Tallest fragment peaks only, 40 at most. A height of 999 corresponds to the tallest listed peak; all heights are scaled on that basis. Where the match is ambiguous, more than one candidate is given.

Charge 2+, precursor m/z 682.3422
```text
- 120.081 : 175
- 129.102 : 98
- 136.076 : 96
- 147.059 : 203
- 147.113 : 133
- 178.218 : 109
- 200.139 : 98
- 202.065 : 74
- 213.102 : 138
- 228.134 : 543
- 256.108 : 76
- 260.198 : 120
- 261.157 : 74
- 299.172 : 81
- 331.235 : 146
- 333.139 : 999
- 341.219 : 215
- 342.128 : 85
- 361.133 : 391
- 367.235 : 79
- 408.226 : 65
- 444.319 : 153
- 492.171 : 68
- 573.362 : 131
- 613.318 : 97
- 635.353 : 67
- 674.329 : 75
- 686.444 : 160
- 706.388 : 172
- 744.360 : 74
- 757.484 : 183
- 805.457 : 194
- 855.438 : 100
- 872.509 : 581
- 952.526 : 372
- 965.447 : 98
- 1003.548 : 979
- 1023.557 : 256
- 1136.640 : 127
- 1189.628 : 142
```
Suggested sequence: C[Propionamide]WMDALELALK, 0.90
Calculated mass: 1362.6676 Da
Intensity explained: 56%
Cleavages seen: 10 of 10
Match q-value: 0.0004
Protein: Oxysterol-binding protein-related protein 8 (OSBPL8, Q9BZF1)
Observed mass: 1362.670 Da
Interpreted peaks:
```text
- 120.081 : 175 ?
- 129.102 : 98 y1-H2O
- 136.076 : 96 ?
- 147.059 : 203 a1
- 147.113 : 133 y1
- 178.218 : 109 ?
- 200.139 : 98 ?
- 202.065 : 74 ?
- 213.102 : 138 ?
- 228.134 : 543 ?
- 256.108 : 76 ?
- 260.198 : 120 y2
- 261.157 : 74 ?
- 299.172 : 81 ?
- 331.235 : 146 y3
- 333.139 : 999 a2
- 341.219 : 215 ?
- 342.128 : 85 ?
- 361.133 : 391 b2
- 367.235 : 79 ?
- 408.226 : 65 ?
- 444.319 : 153 y4
- 492.171 : 68 b3
- 573.362 : 131 y5
- 613.318 : 97 ?
- 635.353 : 67 ?
- 674.329 : 75 ?
- 686.444 : 160 y6
- 706.388 : 172 ?
- 744.360 : 74 ?
- 757.484 : 183 y7
- 805.457 : 194 ?
- 855.438 : 100 ?
- 872.509 : 581 y8
- 952.526 : 372 ?
- 965.447 : 98 ?
- 1003.548 : 979 y9
- 1023.557 : 256 ?
- 1136.640 : 127 ?
- 1189.628 : 142 y10
```

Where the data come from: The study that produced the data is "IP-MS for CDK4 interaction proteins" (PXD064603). The sample is from Homo sapiens. Flag immunoprecipitation-mass spectrometry was used to find proteins that interact with CDK4, seeking deubiquitinases that control CDK4 stability. HEK-293T cells were transfected with Flag-tagged CDK4 or an empty Flag vector and the anti-Flag pull-downs were compared. Recorded for this sample: strain: HEK-293T; material: cells; genotype: Flag-CDK4 overexpression; treatment: anti-Flag immunoprecipitation; time: 48 h after transfection; extract: Flag M2-agarose pull-down, SDS-PAGE. Peptides were generated by digestion with trypsin. The peptide ions were fragmented by HCD; the mass spectrometer was Orbitrap Fusion Lumos.